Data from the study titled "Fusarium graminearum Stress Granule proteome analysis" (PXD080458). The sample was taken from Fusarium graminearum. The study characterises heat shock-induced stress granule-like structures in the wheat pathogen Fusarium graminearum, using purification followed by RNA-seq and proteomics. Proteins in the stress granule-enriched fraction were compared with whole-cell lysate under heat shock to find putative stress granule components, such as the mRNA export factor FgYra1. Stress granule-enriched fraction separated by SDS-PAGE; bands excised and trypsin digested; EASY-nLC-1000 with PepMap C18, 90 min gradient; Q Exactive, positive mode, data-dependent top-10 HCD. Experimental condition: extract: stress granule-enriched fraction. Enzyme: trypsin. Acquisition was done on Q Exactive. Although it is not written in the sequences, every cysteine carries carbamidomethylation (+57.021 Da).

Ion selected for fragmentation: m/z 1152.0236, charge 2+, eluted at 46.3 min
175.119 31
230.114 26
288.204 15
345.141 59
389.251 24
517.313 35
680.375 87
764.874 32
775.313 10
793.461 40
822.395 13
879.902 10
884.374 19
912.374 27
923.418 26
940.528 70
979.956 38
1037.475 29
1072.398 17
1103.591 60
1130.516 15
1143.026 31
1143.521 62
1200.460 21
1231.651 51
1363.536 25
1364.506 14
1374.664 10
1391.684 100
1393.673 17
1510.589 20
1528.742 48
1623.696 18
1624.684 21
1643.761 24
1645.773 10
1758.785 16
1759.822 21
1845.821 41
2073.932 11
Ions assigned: 175.119 -> y1 +R, 288.204 -> y2 +L, 389.251 -> y3 +T, 517.313 -> y4 +Q, 680.375 -> y5 +Y, 793.461 -> y6 +I, 940.528 -> y7 +F, 1103.591 -> y8 +Y, 1231.651 -> y9 +Q, 1391.684 -> y10 +C, 1528.742 -> y11 +H, 764.874 -> y11++, 1643.761 -> y12 +D, 822.395 -> y12++, 1758.785 -> y13 +D, 879.902 -> y13++, 1845.821 -> y14 +S, 923.418 -> y14++, 979.956 -> y15++ +L, 2073.932 -> y16 +D, 1037.475 -> y16++, 230.114 -> b2 +TQ, 345.141 -> b3 +D, 775.313 -> b7, 912.374 -> b8 +H, 1072.398 -> b9 +C, 1200.460 -> b10 +Q, 1363.536 -> b11 +Y, 1510.589 -> b12 +F, 1374.664 -> y10-NH3, 884.374 -> a8, 1143.026 -> parent-H2O++, 1143.521 -> parent-NH3++
Putative peptide: TQDLSDDHCQYFIYQTLR
Est. probability: 99%
Theoretical neutral mass: 2302.0324 Da
Precursor error: +0.1 ppm
Intensity explained: 91%
Backbone bonds with an ion: 16 of 17